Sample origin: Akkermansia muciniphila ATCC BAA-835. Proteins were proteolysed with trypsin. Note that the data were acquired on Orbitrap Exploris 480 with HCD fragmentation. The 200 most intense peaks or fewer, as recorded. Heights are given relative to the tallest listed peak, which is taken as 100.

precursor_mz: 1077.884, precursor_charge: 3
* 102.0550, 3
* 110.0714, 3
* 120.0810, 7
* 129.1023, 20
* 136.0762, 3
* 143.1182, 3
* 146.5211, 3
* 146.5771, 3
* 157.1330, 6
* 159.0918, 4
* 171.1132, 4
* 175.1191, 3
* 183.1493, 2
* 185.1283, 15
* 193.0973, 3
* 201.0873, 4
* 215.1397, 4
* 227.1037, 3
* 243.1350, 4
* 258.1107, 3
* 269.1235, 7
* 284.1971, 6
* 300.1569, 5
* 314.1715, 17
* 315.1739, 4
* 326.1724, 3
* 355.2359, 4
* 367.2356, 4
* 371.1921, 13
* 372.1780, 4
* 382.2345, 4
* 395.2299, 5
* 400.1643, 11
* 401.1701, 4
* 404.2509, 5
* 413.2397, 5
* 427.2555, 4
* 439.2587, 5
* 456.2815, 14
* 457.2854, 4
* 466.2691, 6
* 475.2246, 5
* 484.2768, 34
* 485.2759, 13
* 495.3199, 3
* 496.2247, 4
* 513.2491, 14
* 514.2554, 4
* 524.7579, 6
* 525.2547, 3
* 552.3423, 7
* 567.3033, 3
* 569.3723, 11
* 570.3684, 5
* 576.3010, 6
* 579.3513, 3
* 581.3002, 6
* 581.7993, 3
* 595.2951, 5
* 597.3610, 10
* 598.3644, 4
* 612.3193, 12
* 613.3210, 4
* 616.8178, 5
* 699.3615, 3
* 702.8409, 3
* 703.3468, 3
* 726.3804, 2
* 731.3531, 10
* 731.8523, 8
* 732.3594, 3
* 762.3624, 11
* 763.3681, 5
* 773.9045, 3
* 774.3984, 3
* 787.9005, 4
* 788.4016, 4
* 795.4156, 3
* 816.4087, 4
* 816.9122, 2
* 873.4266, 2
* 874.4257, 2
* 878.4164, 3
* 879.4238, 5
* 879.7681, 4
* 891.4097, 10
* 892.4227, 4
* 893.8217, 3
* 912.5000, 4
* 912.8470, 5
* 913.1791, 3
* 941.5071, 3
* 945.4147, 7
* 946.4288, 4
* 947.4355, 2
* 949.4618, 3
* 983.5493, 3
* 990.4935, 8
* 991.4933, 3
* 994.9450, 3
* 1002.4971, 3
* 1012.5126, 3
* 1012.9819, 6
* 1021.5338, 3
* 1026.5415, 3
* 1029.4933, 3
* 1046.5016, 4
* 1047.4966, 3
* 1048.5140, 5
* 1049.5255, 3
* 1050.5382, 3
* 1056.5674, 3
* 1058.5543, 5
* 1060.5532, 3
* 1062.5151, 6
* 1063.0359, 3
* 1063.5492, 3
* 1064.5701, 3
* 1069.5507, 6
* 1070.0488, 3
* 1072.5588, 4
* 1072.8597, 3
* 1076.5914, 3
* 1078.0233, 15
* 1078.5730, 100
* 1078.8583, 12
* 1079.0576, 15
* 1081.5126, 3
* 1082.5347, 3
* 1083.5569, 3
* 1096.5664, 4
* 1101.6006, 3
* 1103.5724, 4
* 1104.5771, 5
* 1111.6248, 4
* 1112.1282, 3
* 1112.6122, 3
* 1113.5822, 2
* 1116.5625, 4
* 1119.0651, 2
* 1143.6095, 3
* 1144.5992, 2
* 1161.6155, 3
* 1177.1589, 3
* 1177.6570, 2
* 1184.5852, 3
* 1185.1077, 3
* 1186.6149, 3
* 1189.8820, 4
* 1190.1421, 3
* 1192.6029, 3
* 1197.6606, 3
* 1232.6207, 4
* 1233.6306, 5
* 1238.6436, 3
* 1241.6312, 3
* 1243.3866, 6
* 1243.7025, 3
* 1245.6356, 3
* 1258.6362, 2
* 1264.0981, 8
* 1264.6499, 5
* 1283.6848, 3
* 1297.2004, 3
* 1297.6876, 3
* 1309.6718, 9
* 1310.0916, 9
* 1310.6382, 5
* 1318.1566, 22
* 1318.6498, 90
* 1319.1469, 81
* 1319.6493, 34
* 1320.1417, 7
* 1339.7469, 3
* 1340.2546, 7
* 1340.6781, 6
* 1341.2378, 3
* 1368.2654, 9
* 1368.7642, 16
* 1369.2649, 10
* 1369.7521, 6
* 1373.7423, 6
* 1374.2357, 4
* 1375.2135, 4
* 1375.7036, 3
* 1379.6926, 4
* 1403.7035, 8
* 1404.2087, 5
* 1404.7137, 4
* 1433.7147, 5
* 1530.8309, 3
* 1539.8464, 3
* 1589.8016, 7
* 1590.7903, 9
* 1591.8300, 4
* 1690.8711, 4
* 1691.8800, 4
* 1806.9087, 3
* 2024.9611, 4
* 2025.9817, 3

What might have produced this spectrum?
1. LAELGIPGNMIVSMDTPLFELVEGEGDKEK: 90%

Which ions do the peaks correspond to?
102.06 -> imm(E); 120.08 -> imm(F); 129.10 -> y1-H2O; 157.13 -> a2; 185.13 -> b2; 269.12 -> PGN internal; 284.20 -> LGI internal; 300.16 -> ELG internal; 314.17 -> b3; 315.17 -> b3 M+1; 371.19 -> AELG internal; 400.16 -> PGNM internal; 401.17 -> PGNM internal M+1; 404.25 -> y3; 413.24 -> ELGI internal; 427.26 -> b4; 456.28 -> a5; 457.29 -> a5 M+1; 466.27 -> b5-H2O; 484.28 -> b5; 485.28 -> b5 M+1; 513.25 -> PGNMI internal; 514.26 -> PGNMI internal M+1; 576.30 -> y5; 579.35 -> b6-H2O; 597.36 -> b6; 598.36 -> b6 M+1; 612.32 -> PGNMIV internal; 613.32 -> PGNMIV internal M+1; 616.82 -> y11++; 762.36 -> y7; 763.37 -> y7 M+1; 795.42 -> y14++; 891.41 -> y8; 990.49 -> y9; 991.49 -> y9 M+1; 1103.57 -> y10; 1104.58 -> y10 M+1; 1232.62 -> y11; 1233.63 -> y11 M+1; 1318.16 -> y24++; 1379.69 -> y12; 1589.80 -> y14; 1690.87 -> y15; 1691.88 -> y15 M+1

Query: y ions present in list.
y3, y5, y7, y8, y9, y10, y11, y12, y14, y15 and y24.

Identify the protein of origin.
DNA gyrase subunit B (gyrB, B2URM5), residues 729 to 758.

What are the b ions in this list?
b2, b3, b4, b5 and b6.

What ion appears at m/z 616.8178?
That peak, m/z 616.8178, is y11++: the last 11 residues (ELVEGEGDKEK), charge 2+.